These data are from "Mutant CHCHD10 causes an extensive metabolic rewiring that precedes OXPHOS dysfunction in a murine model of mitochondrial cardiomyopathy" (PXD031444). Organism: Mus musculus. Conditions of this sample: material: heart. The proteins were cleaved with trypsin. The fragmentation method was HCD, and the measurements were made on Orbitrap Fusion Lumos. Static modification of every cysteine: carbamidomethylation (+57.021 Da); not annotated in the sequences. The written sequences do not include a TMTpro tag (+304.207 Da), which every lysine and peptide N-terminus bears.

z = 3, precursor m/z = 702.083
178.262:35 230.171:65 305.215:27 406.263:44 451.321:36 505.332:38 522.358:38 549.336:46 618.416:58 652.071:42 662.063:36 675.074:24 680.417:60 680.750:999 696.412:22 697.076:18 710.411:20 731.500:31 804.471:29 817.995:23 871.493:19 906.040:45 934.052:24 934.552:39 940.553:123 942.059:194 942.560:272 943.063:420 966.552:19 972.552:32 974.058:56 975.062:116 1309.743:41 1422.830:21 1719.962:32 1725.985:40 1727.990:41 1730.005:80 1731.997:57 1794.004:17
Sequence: no reliable match
Precursor neutral mass: 2103.227 Da